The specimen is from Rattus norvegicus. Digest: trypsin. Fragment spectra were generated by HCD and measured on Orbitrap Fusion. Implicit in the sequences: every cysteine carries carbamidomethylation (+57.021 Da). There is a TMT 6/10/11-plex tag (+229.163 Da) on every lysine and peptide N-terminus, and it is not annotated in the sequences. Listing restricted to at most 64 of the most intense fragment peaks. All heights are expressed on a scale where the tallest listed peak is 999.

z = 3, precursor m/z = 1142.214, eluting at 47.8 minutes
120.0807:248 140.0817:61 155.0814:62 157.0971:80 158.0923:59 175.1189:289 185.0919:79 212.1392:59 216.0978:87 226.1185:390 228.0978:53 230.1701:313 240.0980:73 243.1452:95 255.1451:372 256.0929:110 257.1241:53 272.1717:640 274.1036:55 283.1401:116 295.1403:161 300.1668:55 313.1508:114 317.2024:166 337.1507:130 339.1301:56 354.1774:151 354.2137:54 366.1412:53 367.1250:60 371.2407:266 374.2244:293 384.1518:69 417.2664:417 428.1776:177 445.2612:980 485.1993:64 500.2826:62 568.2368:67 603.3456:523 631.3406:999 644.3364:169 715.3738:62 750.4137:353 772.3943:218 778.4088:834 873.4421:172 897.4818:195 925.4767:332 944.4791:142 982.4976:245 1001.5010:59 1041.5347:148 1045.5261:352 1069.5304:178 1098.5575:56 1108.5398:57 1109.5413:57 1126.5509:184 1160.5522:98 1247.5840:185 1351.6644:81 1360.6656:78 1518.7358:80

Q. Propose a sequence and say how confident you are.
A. SGAWFFGSGPQQPSQDGTLSDTATGAGSEVPR (0.99)

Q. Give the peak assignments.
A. {"631.34": "b4", "445.26": "b3", "778.41": "b5", "272.17": "y2", "603.35": "a4", "417.27": "a3", "226.12": "internal-PQ", "255.15": "y2-17", "750.41": "a5", "1045.53": "y11", "925.48": "b6", "230.17": "intact tag", "374.22": "b2", "175.12": "y1", "371.24": "y3", "120.08": "F immonium", "982.50": "b7", "772.39": "y8", "897.48": "a6", "1247.58": "y13", "1126.55": "b9", "1069.53": "b8", "428.18": "internal-PSQD", "873.44": "y9", "644.34": "y6", "317.20": "b1", "295.14": "internal-QPS-18", "354.18": "internal-PQQ", "1041.53": "a8", "944.48": "y10", "283.14": "internal-GPQ", "313.15": "internal-QPS", "256.09": "internal-DGT-18", "1160.55": "y12", "216.10": "internal-SQ", "1351.66": "b11", "157.10": "internal-PS-28", "1518.74": "y16", "185.09": "internal-PS", "1360.67": "y14", "485.20": "internal-PSQDG", "155.08": "internal-GP", "715.37": "y7", "500.28": "y4", "158.09": "y1-17", "1109.54": "b9-18 13C", "1108.54": "b9-18", "1098.56": "a9", "274.10": "internal-DGT", "354.21": "y3-17", "257.12": "internal-QQ"}